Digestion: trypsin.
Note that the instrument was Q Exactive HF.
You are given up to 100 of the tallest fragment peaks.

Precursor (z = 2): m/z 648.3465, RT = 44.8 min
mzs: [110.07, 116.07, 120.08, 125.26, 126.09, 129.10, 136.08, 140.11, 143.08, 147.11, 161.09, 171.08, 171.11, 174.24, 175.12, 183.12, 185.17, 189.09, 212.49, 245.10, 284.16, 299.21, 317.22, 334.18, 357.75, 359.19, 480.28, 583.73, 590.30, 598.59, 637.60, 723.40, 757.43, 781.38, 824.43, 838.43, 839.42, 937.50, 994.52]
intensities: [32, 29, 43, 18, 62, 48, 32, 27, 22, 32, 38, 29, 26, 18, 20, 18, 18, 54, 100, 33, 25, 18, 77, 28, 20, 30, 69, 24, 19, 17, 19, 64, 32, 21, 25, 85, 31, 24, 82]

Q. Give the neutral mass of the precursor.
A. Computed: 1294.678 Da. Method: (m/z − 1.00728) × 2.

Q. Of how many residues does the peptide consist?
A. Peptide length = 12 residues.

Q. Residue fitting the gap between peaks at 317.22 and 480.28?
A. The interval measures 163.06 and matches tyrosine (Y), residue mass 163.06.

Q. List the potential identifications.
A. STIGVDGSVYK(ac)K, secure

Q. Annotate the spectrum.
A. 147.11 [y1], 317.22 [y2], 480.28 [y3], 723.40 [y6], 838.43 [y7], 937.50 [y8], 994.52 [y9], 189.09 [b2], 359.19 [b4], 129.10 [y1-H2O], 299.21 [y2-H2O], 171.08 [b2-H2O], 284.16 [b3-H2O], 161.09 [a2], 171.11 [internal-IG], 334.18 [internal-YK(ac)], 126.09 [Imm-K(ac)-NH3], 136.08 [Imm-Y]

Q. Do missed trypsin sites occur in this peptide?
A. None present.

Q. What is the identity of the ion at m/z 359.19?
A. The peak at m/z 359.19 belongs to b4, i.e. the first 4 residues (STIG), charge 1+.

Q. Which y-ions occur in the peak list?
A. y1, y2, y3, y6, y7, y8 and y9.

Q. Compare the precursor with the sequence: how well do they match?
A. Calculation gives m/z 648.3457, hence an error of +1.2 ppm.